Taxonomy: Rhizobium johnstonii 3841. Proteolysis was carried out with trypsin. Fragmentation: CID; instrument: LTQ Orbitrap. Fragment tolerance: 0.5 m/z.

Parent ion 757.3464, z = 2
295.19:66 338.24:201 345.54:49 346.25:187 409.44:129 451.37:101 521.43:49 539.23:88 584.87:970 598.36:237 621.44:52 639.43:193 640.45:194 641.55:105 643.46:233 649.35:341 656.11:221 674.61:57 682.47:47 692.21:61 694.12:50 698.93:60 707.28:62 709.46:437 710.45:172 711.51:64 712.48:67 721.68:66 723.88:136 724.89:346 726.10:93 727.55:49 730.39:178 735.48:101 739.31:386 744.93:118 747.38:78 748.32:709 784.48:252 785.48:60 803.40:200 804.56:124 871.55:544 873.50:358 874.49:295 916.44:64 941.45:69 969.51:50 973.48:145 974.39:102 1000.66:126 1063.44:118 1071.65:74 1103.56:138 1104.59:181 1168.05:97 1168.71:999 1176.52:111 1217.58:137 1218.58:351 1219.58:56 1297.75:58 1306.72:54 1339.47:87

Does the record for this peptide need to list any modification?
The answer is no.

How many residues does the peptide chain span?
It has 13 residues.

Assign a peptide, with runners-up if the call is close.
{"SEEPAESGEFLYR": 0.99}

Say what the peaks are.
338.24 y2 | 451.37 y3 | 598.36 y4 | 727.55 y5 | 784.48 y6 | 871.55 y7 | 1000.66 y8 | 1071.65 y9 | 1168.71 y10 | 584.87 y10^2 | 1297.75 y11 | 649.35 y11^2 | 346.25 b3 | 643.46 b6 | 730.39 b7 | 916.44 b9 | 1063.44 b10 | 1176.52 b11 | 709.46 y5-H2O | 640.45 y11-H2O^2 | 712.48 b7-H2O | 748.32 prec-H2O^2 | 785.48 y6 isotope

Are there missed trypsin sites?
None present.